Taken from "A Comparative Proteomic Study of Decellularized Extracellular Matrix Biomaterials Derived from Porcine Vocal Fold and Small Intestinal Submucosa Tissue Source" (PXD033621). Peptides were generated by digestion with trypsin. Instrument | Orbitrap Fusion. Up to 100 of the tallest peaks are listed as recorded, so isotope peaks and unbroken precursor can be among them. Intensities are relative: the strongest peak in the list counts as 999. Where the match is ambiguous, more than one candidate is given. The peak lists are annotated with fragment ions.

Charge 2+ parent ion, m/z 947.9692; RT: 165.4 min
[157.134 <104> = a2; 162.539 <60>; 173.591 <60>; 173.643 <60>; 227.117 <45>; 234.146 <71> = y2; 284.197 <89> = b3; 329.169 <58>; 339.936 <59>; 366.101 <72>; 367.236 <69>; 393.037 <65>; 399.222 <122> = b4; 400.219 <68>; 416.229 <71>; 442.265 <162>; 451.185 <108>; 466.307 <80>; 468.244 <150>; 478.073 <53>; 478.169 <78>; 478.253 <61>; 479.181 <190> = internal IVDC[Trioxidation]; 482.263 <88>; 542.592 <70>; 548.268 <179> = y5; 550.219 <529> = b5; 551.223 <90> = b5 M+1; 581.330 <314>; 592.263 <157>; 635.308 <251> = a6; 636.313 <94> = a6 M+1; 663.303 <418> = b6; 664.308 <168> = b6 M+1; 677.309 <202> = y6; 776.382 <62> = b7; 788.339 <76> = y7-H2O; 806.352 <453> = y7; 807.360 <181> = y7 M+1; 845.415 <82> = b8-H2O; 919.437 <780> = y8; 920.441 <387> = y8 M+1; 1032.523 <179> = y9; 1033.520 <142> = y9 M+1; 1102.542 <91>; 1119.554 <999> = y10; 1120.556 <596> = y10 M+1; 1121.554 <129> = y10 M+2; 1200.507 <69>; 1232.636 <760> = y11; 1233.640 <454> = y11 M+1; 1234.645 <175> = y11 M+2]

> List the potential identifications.
1) AIVDC[Trioxidation]IISIIEENAESK, probable, 90%

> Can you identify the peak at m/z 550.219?
Identity of m/z 550.219: b5 - the first 5 residues (AIVDC), charge 1+.

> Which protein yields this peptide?
Coatomer subunit gamma (A0A8D0RMQ5), residues 472 to 488; it is shared, with other genes numbering 10.

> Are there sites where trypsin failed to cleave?
No.

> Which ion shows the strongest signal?
m/z 1119.554 corresponds to y10, i.e. the last 10 residues (SIIEENAESK), charge 1+.